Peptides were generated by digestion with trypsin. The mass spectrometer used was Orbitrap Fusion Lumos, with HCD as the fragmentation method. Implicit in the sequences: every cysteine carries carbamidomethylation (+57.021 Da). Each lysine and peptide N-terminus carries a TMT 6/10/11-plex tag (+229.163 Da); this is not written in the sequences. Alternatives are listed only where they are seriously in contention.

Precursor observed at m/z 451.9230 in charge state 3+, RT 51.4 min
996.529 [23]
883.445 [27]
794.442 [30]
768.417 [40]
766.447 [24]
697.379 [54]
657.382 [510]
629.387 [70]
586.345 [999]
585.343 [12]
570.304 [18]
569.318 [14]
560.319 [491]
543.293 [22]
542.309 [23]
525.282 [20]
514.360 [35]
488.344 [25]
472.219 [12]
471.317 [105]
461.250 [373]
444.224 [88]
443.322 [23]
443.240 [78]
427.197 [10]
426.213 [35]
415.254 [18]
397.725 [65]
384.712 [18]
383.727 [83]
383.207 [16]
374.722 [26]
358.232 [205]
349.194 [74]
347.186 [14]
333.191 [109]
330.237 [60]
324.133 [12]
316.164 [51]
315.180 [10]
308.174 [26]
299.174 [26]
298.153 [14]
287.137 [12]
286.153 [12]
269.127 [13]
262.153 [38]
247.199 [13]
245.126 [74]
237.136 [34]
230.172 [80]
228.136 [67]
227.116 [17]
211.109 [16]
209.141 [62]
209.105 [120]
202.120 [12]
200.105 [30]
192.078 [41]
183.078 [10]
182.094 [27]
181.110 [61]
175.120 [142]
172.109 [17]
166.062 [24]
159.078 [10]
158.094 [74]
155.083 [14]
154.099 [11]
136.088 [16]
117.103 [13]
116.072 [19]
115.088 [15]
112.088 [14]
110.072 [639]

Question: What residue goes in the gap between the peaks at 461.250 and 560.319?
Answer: Subtraction gives 99.069, which matches the residue mass of valine (V) (99.068).

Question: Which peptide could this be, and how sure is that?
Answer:
- QLDAHVQASR (99%)

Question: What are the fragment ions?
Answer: 110.072: imm. H, 112.088: imm. R-NH3, 158.094: y1-NH3, 159.078: AS internal, 172.109: QA-CO internal, 175.120: y1, 181.110: AH-CO internal, 200.105: QA internal, 209.105: AH internal, 209.141: HV-CO internal, 228.136: VQ internal, 230.172: whole tag, 237.136: HV internal, 245.126: y2-NH3, 262.153: y2, 269.127: QAS-H2O internal, 287.137: QAS internal, 299.174: VQA internal, 308.174: AHV internal, 315.180: y3-H2O, 316.164: y3-NH3, 324.133: DAH internal, 330.237: a1, 333.191: y3, 349.194: y6(2+), 358.232: b1, 384.712: y7(2+), 397.725: b5(2+), 443.240: y4-H2O, 443.322: a2, 444.224: y4-NH3, 461.250: y4, 471.317: b2, 542.309: y5-H2O, 543.293: y5-NH3, 560.319: y5, 569.318: b3-NH3, 586.345: b3, 629.387: a4, 657.382: b4, 697.379: y6, 766.447: a5, 768.417: y7, 794.442: b5, 883.445: y8, 996.529: y9

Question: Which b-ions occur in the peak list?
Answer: b1, b2, b3, b4 and b5.

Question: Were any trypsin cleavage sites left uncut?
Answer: It has none.

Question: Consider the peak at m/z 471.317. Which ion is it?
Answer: It is b2 at m/z 471.317: the first 2 residues (QL), charge 1+.